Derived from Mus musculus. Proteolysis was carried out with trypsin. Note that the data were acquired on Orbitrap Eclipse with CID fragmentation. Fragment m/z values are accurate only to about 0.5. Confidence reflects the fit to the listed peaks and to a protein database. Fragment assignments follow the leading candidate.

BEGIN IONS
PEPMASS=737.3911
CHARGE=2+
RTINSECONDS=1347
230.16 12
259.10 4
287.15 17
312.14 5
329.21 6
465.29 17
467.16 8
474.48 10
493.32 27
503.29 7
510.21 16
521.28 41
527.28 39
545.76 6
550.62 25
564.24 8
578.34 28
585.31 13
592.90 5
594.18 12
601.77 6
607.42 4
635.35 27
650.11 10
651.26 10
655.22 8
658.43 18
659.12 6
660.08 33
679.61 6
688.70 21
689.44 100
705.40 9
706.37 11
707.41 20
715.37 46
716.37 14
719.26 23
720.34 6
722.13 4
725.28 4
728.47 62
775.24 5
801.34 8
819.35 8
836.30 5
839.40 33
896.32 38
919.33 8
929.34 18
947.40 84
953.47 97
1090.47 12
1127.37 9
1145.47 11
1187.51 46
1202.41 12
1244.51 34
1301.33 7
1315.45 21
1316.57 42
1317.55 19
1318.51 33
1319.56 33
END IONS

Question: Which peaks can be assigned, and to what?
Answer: 259.10 is a_1, 287.15 is b_1, 312.14 is y_3-NH3, 329.21 is y_3, 474.48 is b_8(2+), 493.32 is a_3, 503.29 is b_3-H2O, 510.21 is y_5-NH3, 521.28 is b_3, 527.28 is y_5, 545.76 is y_11(2+), 578.34 is b_4, 585.31 is y_12-H2O(2+), 601.77 is b_11(2+), 607.42 is a_5, 635.35 is b_5, 655.22 is y_6, 725.28 is y_7-NH3, 728.47 is precursor-H2O(2+), 801.34 is b_7-H2O, 819.35 is b_7, 839.40 is y_8, 896.32 is y_9, 947.40 is b_8, 953.47 is y_10, 1090.47 is y_11, 1145.47 is b_10, 1187.51 is y_12

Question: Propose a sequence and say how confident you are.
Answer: (+229.16)-GPHGGPSQPTGPR
Match probability: 99%

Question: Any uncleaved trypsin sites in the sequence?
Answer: None were missed.

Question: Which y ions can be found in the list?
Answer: y3, y5, y6, y8, y9, y10, y11 and y12.